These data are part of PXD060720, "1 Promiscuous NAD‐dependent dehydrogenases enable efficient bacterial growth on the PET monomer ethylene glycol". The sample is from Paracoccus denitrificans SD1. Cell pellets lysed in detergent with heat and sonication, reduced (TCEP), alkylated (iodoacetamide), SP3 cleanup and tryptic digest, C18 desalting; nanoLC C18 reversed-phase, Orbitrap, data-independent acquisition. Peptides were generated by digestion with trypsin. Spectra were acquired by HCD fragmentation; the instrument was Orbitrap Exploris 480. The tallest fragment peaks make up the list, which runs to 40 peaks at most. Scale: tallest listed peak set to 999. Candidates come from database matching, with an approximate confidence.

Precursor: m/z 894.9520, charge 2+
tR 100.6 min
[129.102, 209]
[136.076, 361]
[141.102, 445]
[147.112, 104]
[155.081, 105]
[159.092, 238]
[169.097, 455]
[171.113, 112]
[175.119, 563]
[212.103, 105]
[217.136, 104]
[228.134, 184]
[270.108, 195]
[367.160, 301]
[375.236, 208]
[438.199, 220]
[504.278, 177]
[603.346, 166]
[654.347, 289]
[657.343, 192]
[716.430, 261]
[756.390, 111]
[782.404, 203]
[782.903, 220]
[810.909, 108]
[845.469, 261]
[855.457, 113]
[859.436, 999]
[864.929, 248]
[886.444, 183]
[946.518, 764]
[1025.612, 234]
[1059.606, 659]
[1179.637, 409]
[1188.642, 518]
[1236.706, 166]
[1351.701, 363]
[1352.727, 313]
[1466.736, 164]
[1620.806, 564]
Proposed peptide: APGPDYELTELVESIR (confidence 99%)
Chemical formula: C79H125N19O28
Monoisotopic mass: 1787.8941 Da
Share of listed intensity explained: 73%
Backbone bonds with an ion: 14 of 15
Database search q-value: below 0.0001
Order not shown by the fragments: S14-I15
Marked peaks:
[129.102, 209] "?"
[136.076, 361] "Y immonium"
[141.102, 445] "a2"
[147.112, 104] "?"
[155.081, 105] "PG internal"
[159.092, 238] "?"
[169.097, 455] "b2"
[171.113, 112] "?"
[175.119, 563] "y1"
[212.103, 105] "?"
[217.136, 104] "?"
[228.134, 184] "?"
[270.108, 195] "GPD internal"
[367.160, 301] "PGPD internal"
[375.236, 208] "y3"
[438.199, 220] "b5"
[504.278, 177] "y4"
[603.346, 166] "y5"
[654.347, 289] "?"
[657.343, 192] "?"
[716.430, 261] "y6"
[756.390, 111] "?"
[782.404, 203] "y13²⁺"
[782.903, 220] "y13²⁺ 13C"
[810.909, 108] "y14²⁺"
[845.469, 261] "y7"
[855.457, 113] "?"
[859.436, 999] "y15²⁺"
[864.929, 248] "?"
[886.444, 183] "p-NH3²⁺"
[946.518, 764] "y8"
[1025.612, 234] "?"
[1059.606, 659] "y9"
[1179.637, 409] "?"
[1188.642, 518] "y10"
[1236.706, 166] "?"
[1351.701, 363] "y11"
[1352.727, 313] "?"
[1466.736, 164] "y12"
[1620.806, 564] "y14"